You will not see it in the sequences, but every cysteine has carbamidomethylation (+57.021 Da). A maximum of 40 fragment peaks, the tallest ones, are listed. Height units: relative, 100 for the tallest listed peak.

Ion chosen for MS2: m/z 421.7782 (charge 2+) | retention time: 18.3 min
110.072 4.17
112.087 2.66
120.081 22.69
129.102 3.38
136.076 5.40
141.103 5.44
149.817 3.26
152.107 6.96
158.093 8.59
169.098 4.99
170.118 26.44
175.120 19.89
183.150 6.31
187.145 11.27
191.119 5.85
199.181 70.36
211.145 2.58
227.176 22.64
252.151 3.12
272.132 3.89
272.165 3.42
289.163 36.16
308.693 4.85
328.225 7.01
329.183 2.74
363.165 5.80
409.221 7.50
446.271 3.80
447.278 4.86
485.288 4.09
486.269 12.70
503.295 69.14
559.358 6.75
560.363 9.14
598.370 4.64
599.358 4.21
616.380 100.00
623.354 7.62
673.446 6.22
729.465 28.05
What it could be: {"LLIK[hydroxyisobutyryl]GGR": "highly likely"}
PTMs: hydroxyisobutyrylation on K4
Molecular formula: C38H71N11O10
Calculated monoisotopic mass: 841.5385 Da
Matched intensity: 70%
Bond coverage: 5 of 6
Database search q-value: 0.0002
From protein: Dihydropyrimidinase-related protein 3 (Dpysl3, Q62188)
Order not fixed by the main ion series: none
Ions assigned: immonium R-NH3 112.09; y1-NH3+ 158.09; y1+ 175.12; a2+ 199.18; b2+ 227.18; y4++ 252.15; y3+ 289.16; y5++ 308.69; internal IK[hydroxyisobutyryl] 328.23; internal K[hydroxyisobutyryl]GG 329.18; y4-H2O+ 485.29; y4-NH3+ 486.27; y4+ 503.30; y5-NH3+ 599.36; y5+ 616.38; y6+ 729.47

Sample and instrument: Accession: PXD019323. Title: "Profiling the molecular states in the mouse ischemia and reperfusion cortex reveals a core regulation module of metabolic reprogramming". Taxon: Mus musculus. Proteins were subjected to digestion with trypsin. Acquired on Q Exactive Plus with HCD.